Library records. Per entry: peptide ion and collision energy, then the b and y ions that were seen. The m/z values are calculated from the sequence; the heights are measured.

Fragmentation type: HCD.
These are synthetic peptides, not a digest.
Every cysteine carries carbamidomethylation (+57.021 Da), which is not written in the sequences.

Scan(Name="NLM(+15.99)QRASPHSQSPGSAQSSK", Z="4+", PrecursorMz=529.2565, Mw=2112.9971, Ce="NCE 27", x=np.array([228.134, 234.145, 260.640, 321.177, 381.193, 422.872, 424.709, 449.235, 451.882, 503.228, 520.273, 526.259, 532.254, 580.619, 607.305, 629.631, 633.804, 649.310, 664.326, 667.325, 677.320, 754.357, 761.379, 848.411, 1063.501]), I=np.array([11, 4, 4, 10, 39, 4, 4, 14, 17, 4, 13, 7, 4, 15, 17, 100, 10, 13, 30, 39, 25, 8, 24, 7, 4]), assignment=["b2", "y2", "y5²⁺", "y3", "y8²⁺", "b11³⁺", "y9²⁺", "y4", "b12³⁺", "b4", "y5", "b9²⁺", "y11²⁺", "y17³⁺", "y6", "y18³⁺", "b11²⁺", "y13²⁺", "y7", "y19³⁺", "b12²⁺", "b14²⁺", "y8", "y9", "y11"])

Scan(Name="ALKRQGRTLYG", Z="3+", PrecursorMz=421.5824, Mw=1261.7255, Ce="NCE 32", x=np.array([185.128, 239.103, 405.756, 456.280, 475.762, 512.822, 539.809, 594.354, 596.352, 666.357, 794.416]), I=np.array([3, 9, 4, 13, 9, 42, 100, 9, 48, 2, 3]), assignment=["b2", "y2", "b7²⁺", "b8²⁺", "y8²⁺", "b9²⁺", "y9²⁺", "b10²⁺", "y10²⁺", "y6", "y7"])

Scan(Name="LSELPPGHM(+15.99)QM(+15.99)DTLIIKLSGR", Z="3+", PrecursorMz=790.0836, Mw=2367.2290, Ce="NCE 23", x=np.array([201.123, 330.166, 443.250, 673.436, 769.407, 914.974, 963.500]), I=np.array([5, 27, 14, 9, 23, 14, 100]), assignment=["b2", "b3", "b4", "y6", "y13²⁺", "y16²⁺", "y17²⁺"])

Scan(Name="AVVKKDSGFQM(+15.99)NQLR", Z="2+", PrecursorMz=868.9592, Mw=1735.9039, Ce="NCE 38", x=np.array([171.113, 175.119, 270.181, 288.203, 416.262, 530.305, 670.325, 734.372, 783.906, 805.398, 1009.488, 1096.520, 1211.547, 1339.642, 1467.737]), I=np.array([100, 40, 15, 7, 7, 15, 6, 8, 6, 7, 10, 19, 28, 18, 6]), assignment=["b2", "y1", "b3", "y2", "y3", "y4", "y11²⁺", "y12²⁺", "y13²⁺", "y6", "y8", "y9", "y10", "y11", "y12"])

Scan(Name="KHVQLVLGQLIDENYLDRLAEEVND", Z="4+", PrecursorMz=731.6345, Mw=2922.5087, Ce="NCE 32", x=np.array([134.045, 248.088, 266.161, 303.690, 347.156, 353.224, 365.230, 409.766, 438.277, 493.288, 502.306, 558.848, 606.372, 615.390, 672.904, 705.441, 712.392, 737.425, 794.446, 818.525, 875.546, 875.978, 932.520, 945.464, 1003.605, 1060.491, 1068.084, 1116.689, 1124.626, 1160.145, 1224.666, 1229.773, 1289.187]), I=np.array([29, 100, 7, 4, 8, 10, 13, 9, 5, 8, 64, 69, 19, 25, 13, 36, 12, 12, 13, 20, 12, 13, 4, 3, 31, 3, 8, 22, 6, 9, 8, 5, 14]), assignment=["y1", "y2", "b2", "b5²⁺", "y3", "b6²⁺", "b3", "b7²⁺", "b8²⁺", "b4", "b9²⁺", "b10²⁺", "b5", "b11²⁺", "b12²⁺", "b6", "b18³⁺", "b13²⁺", "b14²⁺", "b7", "b8", "b15²⁺", "b16²⁺", "y8", "b9", "y9", "b18²⁺", "b10", "b19²⁺", "b20²⁺", "b21²⁺", "b11", "b22²⁺"])

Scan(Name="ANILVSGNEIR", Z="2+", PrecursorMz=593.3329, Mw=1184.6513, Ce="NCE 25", x=np.array([175.119, 186.087, 288.203, 299.171, 387.709, 412.255, 417.246, 444.251, 500.793, 511.324, 531.289, 588.310, 598.356, 675.342, 774.410, 887.495, 1000.579]), I=np.array([4, 66, 5, 83, 2, 36, 1, 2, 5, 15, 4, 29, 4, 100, 92, 55, 8]), assignment=["y1", "b2", "y2", "b3", "y7²⁺", "b4", "y3", "y8²⁺", "y9²⁺", "b5", "y4", "y5", "b6", "y6", "y7", "y8", "y9"])